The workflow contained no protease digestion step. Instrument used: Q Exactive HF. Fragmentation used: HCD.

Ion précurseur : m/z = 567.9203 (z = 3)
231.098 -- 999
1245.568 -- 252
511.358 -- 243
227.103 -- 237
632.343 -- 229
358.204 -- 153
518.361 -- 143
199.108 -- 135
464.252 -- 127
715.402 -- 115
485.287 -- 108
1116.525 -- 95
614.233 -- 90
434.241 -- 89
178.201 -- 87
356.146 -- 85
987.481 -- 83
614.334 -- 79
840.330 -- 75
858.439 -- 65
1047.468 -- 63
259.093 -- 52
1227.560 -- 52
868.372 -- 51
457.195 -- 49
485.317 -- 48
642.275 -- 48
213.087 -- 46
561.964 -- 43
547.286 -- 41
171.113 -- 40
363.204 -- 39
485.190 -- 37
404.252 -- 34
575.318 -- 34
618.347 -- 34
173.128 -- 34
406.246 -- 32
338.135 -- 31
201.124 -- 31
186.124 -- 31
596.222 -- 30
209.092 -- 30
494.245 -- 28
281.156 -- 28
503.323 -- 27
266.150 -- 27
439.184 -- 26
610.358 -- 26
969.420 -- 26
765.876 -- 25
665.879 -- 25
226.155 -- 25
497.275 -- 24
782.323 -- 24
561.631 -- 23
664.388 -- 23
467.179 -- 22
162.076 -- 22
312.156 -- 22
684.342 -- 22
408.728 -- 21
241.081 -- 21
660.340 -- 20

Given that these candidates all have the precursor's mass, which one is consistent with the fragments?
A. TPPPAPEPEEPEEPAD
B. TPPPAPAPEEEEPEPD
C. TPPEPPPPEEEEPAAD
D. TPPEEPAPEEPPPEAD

The answer is B, TPPPAPAPEEEEPEPD. Matched b and y ions: 2 for A, 9 for B, 1 for C and 1 for D.

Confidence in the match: 99%
Assigned peaks:
231.10,y2
1245.57,b12
227.10,int PE
632.34,b7
199.11,b2
464.25,b5
1116.53,b11
614.23,int PEEEE
434.24,int PPAPA
356.15,int PEE
987.48,b10
614.33,b7-H2O
858.44,b9
259.09,int EE
1227.56,b12-H2O
457.20,y4
213.09,y2-H2O
171.11,a2
363.20,int PPPA
485.19,int PEEE
338.14,int PEE-H2O
209.09,int PE-H2O
266.15,int PPA
439.18,y4-H2O
241.08,int EE-H2O
Probable second peptide in the scan: ESDAKEPETPDVGKLS, charge 3, m/z 567.94; its peaks: y4 404.25, y5 503.32, y6 618.35, y7 715.40